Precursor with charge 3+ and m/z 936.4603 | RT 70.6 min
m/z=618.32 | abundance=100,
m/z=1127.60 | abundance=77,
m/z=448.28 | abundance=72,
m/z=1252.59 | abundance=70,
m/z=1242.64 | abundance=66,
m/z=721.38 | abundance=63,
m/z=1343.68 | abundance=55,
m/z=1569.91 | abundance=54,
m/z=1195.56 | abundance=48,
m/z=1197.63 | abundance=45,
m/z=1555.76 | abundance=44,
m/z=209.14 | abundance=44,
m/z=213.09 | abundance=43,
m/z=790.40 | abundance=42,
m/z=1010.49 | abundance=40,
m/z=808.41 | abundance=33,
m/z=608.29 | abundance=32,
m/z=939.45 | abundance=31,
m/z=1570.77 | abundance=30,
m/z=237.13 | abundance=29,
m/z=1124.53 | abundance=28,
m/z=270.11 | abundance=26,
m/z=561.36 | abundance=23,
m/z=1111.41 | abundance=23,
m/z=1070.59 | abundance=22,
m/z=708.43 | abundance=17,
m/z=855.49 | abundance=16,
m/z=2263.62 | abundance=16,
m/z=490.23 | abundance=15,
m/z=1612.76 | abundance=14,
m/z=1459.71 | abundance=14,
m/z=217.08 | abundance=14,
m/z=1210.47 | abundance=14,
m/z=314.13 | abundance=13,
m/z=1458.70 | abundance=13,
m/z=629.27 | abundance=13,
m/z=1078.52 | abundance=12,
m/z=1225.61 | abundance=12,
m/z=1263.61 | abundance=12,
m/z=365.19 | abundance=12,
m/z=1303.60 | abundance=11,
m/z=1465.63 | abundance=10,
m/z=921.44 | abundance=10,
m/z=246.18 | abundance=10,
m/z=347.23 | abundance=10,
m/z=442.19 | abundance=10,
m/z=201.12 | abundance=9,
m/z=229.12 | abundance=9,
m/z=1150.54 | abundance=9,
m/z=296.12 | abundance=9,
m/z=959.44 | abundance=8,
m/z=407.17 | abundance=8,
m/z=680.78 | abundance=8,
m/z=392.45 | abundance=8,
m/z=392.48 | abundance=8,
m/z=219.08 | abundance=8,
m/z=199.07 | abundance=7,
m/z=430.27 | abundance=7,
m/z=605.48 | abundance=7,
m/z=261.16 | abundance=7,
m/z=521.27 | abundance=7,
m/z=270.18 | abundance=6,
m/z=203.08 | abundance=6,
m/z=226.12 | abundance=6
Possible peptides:
1) HVGAGWLSMANAGPDTN[Deamidated]GSQFFITTVK (90%)
Modifications: deamidation on N17; Monoisotopic mass: 2806.3385 Da; Precursor mass error: +7.3 ppm; Neutral mass: 2806.359 Da
Fragment assignments: internal DT-H2O 199.07 | internal LS 201.12 | internal MA 203.08 | a2 209.14 | internal PD 213.09 | internal DT 217.08 | internal SM 219.08 | internal AGP 226.12 | b2 237.13 | y2 246.18 | internal FI 261.16 | internal GPD 270.11 | internal PDT-H2O 296.12 | internal PDT 314.13 | y3 347.23 | b4 365.19 | y4-H2O 430.27 | y4 448.28 | y5 561.36 | b6 608.29 | y6 708.43 | b7 721.38 | b8-H2O 790.40 | b8 808.41 | y7 855.49 | b9-H2O 921.44 | b9 939.45 | b10 1010.49 | y9 1070.59 | b11 1124.53 | y10 1127.60 | b12 1195.56 | y11-NH3 1225.61 | y11 1242.64 | b13 1252.59 | y12 1343.68 | y13 1458.70 | y13 isotope 1459.71 | y14 1555.76 | y15 1612.76

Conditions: Organism: Schistosoma mansoni. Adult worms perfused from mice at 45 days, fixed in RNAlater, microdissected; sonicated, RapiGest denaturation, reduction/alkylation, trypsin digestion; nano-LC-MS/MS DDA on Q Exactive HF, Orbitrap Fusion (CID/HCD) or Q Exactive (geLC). Recorded for this sample: material: esophageal fragment; time: adult, 45 days after mouse infection. For digestion, trypsin was used.